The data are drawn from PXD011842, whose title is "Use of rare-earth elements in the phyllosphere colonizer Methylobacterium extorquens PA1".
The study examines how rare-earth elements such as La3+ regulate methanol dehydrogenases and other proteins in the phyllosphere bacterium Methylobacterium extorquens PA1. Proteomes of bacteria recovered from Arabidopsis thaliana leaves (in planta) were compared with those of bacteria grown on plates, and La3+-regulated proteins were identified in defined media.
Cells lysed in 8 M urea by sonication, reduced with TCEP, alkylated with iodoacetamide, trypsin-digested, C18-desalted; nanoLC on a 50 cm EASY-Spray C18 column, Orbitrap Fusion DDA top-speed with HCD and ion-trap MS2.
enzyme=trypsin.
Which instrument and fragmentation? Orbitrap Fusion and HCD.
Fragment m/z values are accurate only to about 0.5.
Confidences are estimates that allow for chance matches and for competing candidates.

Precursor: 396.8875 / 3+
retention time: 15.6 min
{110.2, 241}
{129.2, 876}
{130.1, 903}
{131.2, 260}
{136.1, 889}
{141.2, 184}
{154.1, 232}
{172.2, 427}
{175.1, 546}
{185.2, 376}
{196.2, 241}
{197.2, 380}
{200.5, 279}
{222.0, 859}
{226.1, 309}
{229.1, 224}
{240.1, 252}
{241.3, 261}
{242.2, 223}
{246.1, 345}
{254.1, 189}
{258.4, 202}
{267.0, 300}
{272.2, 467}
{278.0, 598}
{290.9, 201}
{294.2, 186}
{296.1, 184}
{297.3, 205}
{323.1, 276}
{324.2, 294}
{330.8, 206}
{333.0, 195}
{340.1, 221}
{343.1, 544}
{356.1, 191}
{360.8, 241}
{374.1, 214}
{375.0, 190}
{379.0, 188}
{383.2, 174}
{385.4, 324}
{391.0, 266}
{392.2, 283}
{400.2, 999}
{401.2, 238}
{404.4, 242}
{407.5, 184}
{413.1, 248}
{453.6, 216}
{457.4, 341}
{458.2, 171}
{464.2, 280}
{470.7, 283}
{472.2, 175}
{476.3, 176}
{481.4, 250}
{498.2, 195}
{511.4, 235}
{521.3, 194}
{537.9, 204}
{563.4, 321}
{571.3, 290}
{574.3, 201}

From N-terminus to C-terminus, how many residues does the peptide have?
The peptide has 11 residues.

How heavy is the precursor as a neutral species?
Mass (neutral) 1187.641 Da, computed as (m/z − 1.00728) × 3.

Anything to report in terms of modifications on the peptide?
Negative.

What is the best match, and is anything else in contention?
QLKAGQYGPAR
Posterior probability: 99%

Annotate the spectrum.
175.1 (y1); 246.1 (y2); 343.1 (y3); 172.2 (y3^2); 400.2 (y4); 563.4 (y5); 498.2 (b5); 229.1 (y2-NH3); 383.2 (y4-NH3); 136.1 (Y immonium); 401.2 (y4+i)

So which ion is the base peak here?
m/z 400.2, ion y4, the last 4 residues (GPAR), charge 1+.

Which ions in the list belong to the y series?
y1, y2, y3, y4 and y5.

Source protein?
Tetratricopeptide TPR_2 repeat protein (TK0001_2633, A0A2N9APG1), residues 127 to 137; number of other genes with the same peptide: 2.